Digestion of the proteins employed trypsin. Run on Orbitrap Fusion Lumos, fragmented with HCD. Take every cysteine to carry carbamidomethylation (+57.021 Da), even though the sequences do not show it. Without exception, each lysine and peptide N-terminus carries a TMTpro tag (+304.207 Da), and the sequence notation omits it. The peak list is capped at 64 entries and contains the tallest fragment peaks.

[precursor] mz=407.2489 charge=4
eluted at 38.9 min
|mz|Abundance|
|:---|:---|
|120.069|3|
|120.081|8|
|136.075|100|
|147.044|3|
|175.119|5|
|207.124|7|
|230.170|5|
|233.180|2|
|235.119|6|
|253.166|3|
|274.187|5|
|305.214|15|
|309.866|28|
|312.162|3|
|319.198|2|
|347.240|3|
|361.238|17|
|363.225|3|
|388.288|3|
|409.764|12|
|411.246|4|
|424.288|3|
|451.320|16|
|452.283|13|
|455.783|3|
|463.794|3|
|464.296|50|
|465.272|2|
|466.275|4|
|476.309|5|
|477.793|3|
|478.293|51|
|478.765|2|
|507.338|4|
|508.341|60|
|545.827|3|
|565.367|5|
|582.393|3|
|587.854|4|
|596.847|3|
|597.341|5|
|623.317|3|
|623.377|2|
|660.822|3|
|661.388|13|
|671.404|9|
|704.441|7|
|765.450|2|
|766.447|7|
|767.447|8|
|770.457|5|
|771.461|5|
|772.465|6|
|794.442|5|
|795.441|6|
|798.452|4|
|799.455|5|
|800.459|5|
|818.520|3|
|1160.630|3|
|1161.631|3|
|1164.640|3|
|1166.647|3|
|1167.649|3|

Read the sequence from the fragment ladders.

For the precursor at m/z 407.2489 in charge state 4+, the neutral mass is 1624.966 Da.

y ladder, read from the C-terminal end, beginning with water plus a proton (19.018):
y1 451.320: +432.302 = K(+304.21)
y2 508.341: +57.021 = G
y3 671.404: +163.063 = Y
How far from the last y ion to MH+? 954.57 = a stretch that the mass alone does not identify

b series from the N-terminal end, starting value H+ (1.007):
b1 452.283: +451.276 = F with the terminal +304.21
b2 565.367: +113.084 = L/I
b4 818.520: +253.153 = a gap that could be P + R

The complement of y 671.404 lies 137.06 from b 818.520: H

From these steps alone: FL<253.153>HYGK. Mass does not tell L from I, so L stands for either.

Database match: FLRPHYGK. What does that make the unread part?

253.153 = RP (calculated 253.154)
The whole peptide comes to 1624.970 Da, against 1624.966 measured.

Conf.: 99%
Explained peaks:
ion	m/z
immonium F	120.081
immonium Y	136.075
int. PH-CO	207.124
int. PH	235.119
whole tag	305.214
b5+++	319.198
b3++	361.238
b4++	409.764
a1	424.288
y1	451.320
b1	452.283
b5++	478.293
y2	508.341
b2	565.367
y7++	587.854
y3	671.404
b3-NH3	704.441
b4	818.520